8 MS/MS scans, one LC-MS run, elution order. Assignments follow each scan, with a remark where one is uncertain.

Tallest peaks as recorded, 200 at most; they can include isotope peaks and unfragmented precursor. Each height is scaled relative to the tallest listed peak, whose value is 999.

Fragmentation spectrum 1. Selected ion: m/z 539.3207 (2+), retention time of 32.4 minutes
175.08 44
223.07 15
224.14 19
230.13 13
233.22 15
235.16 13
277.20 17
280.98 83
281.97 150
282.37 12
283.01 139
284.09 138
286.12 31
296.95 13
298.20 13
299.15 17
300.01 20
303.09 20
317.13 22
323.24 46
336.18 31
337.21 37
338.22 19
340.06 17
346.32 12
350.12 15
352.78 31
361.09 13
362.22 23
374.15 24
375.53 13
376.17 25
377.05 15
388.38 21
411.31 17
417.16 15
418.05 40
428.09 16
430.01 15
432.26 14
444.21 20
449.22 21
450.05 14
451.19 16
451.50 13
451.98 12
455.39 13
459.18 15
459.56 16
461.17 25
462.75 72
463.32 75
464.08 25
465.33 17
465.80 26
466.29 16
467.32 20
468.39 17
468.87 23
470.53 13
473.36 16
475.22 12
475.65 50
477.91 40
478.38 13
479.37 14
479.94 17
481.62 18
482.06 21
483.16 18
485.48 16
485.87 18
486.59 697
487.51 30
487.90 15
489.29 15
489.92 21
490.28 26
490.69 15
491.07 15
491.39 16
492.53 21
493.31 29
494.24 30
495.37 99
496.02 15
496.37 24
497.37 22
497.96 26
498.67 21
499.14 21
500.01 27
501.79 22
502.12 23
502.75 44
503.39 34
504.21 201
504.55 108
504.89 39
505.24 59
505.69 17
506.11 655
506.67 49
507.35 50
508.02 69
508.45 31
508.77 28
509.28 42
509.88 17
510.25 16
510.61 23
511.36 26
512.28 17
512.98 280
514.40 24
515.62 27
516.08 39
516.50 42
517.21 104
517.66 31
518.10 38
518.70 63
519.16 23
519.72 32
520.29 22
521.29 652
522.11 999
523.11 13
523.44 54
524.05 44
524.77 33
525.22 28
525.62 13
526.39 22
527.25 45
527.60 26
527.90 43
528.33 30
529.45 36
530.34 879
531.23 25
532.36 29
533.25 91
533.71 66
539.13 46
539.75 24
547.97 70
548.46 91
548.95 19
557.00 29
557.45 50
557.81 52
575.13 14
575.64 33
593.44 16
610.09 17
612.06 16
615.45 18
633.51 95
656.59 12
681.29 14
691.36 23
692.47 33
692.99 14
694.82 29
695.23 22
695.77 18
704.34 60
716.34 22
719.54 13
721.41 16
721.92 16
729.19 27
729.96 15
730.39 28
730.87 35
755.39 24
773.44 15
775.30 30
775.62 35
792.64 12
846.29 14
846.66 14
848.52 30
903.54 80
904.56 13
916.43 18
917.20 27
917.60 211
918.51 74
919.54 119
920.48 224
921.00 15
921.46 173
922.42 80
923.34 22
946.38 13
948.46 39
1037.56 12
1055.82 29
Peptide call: (tmtpro)-GTAVAAQR
How sure: possible
Explained peaks:
530.34 precursor-H2O++
506.11 a3
633.51 b4
903.54 b7
463.32 b2
175.08 y1
775.62 b6
374.15 y3
362.22 b1
716.34 y7
904.56 b7 iso1

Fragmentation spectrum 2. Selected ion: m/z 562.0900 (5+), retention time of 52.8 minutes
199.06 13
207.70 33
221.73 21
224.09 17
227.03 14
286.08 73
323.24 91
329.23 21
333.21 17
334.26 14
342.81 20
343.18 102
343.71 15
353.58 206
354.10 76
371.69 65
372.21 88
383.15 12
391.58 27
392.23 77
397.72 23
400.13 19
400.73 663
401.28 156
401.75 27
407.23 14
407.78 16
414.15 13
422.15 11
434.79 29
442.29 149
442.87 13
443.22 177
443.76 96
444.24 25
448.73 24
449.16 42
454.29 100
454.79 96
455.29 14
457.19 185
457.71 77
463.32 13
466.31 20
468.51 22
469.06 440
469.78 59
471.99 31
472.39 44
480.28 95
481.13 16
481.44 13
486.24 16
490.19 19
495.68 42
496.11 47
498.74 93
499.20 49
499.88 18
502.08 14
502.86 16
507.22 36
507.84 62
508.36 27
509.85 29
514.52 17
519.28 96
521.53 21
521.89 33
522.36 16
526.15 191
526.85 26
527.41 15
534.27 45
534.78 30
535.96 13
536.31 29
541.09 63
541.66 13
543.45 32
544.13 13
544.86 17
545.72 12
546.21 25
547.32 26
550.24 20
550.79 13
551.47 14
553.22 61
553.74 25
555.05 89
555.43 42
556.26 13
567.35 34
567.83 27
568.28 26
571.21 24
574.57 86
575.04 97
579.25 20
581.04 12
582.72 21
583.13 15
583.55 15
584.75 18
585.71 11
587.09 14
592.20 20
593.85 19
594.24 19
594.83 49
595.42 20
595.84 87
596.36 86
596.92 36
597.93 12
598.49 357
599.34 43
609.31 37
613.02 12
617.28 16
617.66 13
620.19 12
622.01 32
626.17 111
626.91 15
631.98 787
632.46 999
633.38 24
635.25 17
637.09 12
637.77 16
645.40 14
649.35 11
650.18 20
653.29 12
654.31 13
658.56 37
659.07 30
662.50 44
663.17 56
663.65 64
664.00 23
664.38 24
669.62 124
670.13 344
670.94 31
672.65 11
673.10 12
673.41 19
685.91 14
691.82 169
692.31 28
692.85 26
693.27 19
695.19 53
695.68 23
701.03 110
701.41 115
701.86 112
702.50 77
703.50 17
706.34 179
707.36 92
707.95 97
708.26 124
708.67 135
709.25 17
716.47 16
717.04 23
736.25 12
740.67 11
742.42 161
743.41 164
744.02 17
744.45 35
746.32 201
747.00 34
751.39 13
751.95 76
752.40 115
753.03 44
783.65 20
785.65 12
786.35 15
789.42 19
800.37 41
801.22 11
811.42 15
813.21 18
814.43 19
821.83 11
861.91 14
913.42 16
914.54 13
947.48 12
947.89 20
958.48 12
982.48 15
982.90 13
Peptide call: not identified

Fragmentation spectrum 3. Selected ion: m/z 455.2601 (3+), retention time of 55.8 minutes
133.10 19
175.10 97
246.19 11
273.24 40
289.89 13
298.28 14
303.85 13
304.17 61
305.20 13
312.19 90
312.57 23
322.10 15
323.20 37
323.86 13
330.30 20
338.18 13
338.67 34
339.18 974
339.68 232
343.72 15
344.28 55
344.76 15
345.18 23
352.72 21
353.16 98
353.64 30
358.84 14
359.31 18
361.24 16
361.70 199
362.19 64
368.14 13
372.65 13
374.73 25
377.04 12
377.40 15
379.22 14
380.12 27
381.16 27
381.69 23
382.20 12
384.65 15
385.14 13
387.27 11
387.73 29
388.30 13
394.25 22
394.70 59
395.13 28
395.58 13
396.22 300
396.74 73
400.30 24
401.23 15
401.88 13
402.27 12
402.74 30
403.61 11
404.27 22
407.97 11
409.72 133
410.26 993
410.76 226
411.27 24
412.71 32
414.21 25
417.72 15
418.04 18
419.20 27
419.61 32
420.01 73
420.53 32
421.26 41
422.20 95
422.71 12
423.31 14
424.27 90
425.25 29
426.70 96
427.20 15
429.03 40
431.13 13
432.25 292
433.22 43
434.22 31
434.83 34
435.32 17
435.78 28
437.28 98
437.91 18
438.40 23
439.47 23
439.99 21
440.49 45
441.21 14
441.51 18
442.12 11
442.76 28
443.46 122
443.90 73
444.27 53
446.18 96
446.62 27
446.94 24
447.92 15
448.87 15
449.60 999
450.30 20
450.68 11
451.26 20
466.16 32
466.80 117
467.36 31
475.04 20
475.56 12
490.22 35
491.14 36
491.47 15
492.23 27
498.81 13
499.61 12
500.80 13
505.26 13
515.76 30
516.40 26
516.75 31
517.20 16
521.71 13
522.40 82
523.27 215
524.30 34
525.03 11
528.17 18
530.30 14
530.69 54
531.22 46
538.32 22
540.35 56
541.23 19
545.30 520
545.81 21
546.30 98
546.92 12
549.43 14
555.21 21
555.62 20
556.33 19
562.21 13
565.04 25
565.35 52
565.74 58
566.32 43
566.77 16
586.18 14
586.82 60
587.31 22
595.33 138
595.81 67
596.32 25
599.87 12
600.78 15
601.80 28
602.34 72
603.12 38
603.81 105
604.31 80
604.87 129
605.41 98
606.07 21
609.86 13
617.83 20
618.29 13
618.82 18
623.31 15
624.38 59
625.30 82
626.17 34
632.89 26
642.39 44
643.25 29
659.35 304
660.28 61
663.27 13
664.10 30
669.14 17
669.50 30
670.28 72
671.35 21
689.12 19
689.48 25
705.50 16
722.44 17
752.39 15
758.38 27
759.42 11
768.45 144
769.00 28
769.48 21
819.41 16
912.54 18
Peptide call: (tmtpro)-GGWVDALVSR
How sure: possible
Explained peaks:
449.60 precursor-H2O+++
410.26 b5++
545.30 y5
595.33 b9++
605.41 b3
175.10 y1
446.18 b6++
362.19 b1
419.20 b2

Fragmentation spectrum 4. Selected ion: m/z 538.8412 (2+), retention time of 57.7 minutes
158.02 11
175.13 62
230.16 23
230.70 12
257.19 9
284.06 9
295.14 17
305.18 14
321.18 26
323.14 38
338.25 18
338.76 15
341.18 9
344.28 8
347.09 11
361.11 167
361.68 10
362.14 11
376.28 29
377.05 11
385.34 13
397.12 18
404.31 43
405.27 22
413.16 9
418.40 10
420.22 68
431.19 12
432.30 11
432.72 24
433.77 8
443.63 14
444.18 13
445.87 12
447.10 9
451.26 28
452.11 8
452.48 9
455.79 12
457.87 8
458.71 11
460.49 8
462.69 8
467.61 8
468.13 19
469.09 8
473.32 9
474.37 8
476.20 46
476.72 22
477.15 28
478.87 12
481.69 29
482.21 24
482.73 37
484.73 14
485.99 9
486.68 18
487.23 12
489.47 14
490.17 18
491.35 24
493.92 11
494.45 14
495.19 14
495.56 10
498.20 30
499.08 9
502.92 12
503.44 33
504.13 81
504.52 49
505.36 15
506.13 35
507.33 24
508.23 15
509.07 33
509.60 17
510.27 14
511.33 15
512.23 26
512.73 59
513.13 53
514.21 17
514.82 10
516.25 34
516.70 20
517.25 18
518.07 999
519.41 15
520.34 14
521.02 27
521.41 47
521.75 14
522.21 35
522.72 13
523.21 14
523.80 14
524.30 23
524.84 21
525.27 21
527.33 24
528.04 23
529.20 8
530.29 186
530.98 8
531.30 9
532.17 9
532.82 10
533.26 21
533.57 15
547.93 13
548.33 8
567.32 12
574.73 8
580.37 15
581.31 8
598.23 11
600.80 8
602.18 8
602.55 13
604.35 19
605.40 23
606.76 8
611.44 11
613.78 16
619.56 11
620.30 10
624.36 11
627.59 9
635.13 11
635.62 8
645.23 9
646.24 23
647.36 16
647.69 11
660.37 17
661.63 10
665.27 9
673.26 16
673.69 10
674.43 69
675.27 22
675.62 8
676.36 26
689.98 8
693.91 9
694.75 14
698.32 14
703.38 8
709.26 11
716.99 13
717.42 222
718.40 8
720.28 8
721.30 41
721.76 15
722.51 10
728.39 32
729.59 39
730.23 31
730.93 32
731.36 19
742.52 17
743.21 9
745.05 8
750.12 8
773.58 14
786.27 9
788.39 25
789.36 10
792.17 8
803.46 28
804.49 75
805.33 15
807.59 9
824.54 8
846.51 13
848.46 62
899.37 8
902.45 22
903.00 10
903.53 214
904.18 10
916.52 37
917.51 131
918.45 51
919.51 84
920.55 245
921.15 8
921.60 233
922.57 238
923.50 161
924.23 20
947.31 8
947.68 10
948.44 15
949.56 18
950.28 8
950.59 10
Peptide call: no confident match

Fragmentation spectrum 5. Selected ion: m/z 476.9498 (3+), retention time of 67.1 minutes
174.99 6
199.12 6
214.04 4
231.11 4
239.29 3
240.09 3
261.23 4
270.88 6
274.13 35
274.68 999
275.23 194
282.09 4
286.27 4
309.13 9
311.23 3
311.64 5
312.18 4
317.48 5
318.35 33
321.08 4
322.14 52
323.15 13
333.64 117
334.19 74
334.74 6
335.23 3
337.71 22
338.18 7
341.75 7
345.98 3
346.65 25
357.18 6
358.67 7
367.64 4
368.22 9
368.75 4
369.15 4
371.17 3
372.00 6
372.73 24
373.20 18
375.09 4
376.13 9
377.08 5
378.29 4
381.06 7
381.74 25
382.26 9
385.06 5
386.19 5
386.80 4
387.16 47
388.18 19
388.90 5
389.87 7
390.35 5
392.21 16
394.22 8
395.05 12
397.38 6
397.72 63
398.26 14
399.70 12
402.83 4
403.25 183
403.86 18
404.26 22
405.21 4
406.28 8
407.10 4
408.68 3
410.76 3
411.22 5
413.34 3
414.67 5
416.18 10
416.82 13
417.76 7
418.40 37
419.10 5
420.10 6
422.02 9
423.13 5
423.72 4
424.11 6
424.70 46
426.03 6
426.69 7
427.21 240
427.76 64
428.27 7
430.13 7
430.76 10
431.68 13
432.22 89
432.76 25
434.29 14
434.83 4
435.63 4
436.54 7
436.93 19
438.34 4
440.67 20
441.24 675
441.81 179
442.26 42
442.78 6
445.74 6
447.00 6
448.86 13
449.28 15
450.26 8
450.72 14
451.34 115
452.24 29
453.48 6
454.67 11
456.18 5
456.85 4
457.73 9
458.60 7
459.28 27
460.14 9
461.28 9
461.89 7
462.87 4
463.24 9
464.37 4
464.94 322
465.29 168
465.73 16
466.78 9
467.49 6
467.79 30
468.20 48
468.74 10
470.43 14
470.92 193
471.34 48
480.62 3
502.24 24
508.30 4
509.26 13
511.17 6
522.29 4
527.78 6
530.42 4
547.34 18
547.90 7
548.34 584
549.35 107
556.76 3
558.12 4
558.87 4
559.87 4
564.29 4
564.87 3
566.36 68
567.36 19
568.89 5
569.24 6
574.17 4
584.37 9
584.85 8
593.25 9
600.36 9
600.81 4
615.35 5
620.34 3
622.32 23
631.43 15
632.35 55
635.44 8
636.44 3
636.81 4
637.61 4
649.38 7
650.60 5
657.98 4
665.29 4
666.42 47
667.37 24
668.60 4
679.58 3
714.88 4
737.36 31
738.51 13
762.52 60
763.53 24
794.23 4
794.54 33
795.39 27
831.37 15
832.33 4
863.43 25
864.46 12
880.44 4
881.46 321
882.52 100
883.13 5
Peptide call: (tmtpro)-VTMTGSPK(tmtpro)
How sure: likely
Explained peaks:
274.68 y2++
441.24 b6++
548.34 y2
881.46 b6
470.92 precursor-H2O+++
451.34 y1
549.35 y2 iso1
882.52 b6 iso1
432.22 b6-H2O++
794.54 b5
737.36 b4
452.24 y1 iso1
346.65 y4++
863.43 b6-H2O
738.51 b4 iso1
864.46 b6-H2O iso1

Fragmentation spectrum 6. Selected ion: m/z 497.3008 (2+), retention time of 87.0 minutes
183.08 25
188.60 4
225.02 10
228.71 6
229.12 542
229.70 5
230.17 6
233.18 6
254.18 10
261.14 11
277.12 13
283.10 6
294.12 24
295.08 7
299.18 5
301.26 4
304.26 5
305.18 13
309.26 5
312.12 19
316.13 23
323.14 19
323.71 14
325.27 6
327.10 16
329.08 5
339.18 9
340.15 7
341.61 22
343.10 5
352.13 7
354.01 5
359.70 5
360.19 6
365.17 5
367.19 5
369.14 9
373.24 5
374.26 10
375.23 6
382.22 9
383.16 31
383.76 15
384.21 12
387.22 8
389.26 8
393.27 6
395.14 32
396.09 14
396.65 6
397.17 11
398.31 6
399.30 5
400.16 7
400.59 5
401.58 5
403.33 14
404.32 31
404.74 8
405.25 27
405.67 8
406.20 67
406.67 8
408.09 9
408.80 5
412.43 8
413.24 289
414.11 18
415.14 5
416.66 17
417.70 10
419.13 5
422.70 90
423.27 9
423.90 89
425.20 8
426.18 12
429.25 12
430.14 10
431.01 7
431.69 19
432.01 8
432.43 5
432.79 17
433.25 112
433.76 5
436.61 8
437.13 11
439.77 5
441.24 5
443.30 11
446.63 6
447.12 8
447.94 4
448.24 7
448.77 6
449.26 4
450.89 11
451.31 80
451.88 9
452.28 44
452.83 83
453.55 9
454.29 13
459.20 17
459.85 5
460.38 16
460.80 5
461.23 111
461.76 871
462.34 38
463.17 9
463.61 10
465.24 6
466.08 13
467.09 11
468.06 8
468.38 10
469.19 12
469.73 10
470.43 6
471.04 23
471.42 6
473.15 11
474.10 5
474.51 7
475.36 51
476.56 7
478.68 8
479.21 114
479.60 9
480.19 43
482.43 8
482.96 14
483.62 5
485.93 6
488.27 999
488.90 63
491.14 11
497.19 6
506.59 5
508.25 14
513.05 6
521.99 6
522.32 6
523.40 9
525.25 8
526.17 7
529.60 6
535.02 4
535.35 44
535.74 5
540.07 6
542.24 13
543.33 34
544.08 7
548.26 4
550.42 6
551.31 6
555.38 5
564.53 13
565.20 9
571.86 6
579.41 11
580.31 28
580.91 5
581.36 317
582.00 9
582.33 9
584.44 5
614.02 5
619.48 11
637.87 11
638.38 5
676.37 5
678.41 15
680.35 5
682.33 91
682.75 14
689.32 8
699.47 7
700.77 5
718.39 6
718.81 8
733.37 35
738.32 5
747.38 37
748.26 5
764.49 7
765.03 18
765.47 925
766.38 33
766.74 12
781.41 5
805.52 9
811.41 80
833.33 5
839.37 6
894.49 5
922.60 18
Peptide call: no reliable match

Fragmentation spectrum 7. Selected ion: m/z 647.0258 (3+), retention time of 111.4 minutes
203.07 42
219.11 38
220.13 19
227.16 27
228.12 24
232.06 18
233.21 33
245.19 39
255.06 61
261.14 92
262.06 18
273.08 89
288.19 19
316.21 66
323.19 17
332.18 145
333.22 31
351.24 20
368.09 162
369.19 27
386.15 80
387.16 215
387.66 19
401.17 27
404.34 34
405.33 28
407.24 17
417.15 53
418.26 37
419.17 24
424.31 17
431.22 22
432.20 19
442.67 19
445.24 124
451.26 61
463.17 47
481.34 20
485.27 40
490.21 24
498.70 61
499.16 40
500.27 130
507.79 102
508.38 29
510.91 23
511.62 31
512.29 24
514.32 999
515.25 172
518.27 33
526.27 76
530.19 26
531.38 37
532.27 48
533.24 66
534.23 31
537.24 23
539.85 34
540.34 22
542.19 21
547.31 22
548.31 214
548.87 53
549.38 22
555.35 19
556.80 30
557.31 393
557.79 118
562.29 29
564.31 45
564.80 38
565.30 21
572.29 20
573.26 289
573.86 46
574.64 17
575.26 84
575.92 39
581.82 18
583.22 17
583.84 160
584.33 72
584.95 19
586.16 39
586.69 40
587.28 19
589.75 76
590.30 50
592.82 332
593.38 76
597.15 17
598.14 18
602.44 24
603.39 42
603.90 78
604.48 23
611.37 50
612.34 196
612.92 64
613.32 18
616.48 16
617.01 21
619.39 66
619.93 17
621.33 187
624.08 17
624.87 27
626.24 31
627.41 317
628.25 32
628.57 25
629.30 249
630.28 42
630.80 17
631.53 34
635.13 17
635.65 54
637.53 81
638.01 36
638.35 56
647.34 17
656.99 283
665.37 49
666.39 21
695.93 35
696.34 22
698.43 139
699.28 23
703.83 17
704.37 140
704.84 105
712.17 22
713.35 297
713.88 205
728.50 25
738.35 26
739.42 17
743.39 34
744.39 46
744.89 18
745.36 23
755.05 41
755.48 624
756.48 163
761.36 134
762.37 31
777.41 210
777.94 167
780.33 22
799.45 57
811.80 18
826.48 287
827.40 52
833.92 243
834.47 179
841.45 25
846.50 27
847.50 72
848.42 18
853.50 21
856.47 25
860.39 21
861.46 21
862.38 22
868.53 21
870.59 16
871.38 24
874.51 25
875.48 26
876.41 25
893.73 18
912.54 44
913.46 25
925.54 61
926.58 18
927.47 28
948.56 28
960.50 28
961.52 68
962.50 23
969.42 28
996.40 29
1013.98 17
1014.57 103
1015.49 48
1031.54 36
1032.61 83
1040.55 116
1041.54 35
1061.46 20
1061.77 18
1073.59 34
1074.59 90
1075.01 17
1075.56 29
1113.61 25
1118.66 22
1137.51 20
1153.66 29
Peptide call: not identified

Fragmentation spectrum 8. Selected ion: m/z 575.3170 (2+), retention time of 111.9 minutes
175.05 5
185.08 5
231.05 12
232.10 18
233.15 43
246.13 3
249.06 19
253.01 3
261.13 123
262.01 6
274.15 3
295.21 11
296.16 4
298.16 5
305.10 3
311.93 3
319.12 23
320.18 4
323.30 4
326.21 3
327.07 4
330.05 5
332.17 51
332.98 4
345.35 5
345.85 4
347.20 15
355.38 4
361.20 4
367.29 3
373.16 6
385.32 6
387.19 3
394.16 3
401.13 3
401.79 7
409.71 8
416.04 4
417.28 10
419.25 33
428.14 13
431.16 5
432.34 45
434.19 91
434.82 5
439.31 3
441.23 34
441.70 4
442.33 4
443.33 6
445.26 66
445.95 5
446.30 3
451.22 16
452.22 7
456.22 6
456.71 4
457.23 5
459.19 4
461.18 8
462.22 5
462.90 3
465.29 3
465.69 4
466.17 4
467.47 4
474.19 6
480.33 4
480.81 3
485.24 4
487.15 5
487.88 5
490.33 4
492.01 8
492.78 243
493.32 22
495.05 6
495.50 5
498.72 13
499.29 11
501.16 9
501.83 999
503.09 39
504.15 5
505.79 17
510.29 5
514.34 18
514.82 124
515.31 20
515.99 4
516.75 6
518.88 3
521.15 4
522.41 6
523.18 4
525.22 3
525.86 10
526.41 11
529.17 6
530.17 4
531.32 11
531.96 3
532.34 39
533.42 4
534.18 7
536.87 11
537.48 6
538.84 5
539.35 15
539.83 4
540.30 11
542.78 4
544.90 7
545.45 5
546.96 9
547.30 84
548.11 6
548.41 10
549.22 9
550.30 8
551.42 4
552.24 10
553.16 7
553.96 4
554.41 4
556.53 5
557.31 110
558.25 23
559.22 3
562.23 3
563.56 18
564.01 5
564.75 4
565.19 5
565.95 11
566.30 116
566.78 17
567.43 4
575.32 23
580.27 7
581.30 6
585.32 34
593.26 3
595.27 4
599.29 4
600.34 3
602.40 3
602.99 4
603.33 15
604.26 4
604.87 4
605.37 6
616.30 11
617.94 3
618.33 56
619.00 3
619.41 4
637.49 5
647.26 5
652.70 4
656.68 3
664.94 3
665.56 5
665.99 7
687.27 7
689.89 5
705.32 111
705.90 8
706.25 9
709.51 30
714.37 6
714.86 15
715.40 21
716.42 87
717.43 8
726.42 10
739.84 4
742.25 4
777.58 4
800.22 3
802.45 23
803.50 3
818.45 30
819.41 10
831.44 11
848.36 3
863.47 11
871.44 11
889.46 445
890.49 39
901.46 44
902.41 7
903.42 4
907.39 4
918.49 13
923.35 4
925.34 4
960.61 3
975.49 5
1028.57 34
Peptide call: unidentified

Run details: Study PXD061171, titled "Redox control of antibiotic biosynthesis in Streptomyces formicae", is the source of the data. This sample is of Streptomyces formicae origin. Sample details: material: whole-cell biomass; medium: SFM agar; time: 5 days growth. Proteolysis: trypsin. Data were collected with CID fragmentation on Orbitrap Eclipse. Fragment masses are of low resolution, good to about 0.5 m/z.